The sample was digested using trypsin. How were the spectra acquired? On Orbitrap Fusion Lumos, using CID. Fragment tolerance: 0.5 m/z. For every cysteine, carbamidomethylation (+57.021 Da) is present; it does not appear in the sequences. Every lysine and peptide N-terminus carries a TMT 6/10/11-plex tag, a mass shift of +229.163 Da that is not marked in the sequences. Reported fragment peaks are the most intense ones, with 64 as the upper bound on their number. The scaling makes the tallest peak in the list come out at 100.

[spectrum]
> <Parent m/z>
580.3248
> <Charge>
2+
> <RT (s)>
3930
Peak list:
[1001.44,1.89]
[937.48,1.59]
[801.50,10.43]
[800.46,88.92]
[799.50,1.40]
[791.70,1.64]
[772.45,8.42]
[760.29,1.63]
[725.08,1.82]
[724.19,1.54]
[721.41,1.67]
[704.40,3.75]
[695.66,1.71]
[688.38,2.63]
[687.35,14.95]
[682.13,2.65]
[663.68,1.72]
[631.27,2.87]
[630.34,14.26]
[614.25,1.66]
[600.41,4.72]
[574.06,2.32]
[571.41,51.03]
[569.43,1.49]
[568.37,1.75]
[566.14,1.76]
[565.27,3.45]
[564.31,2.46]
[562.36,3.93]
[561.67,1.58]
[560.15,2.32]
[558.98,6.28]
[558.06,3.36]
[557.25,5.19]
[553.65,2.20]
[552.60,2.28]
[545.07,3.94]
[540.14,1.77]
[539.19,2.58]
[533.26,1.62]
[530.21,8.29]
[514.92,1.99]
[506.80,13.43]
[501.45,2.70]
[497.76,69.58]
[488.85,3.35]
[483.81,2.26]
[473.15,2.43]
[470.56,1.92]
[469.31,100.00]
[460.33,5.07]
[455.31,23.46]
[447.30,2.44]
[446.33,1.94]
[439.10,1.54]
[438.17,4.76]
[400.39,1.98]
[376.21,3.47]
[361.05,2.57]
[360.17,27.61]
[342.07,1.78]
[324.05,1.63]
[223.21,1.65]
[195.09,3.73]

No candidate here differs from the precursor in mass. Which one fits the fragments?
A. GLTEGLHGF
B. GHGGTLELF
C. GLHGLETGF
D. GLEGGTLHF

GLTEGLHGF, choice A. Ion types: b and y; matched: 13 for A, 1 for B, 8 for C and 5 for D.

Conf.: very strong
What each peak is: y3 = 360.17, y4 = 473.15, y5 = 530.21, b3 = 501.45, b4 = 630.34, b5 = 687.35, b6 = 800.46, b7++ = 469.31, b8++ = 497.76, y4-H2O = 455.31, a6 = 772.45, prec-H2O++ = 571.41, y3 iso1 = 361.05, b4 iso1 = 631.27, b5 iso1 = 688.38, b6 iso1 = 801.50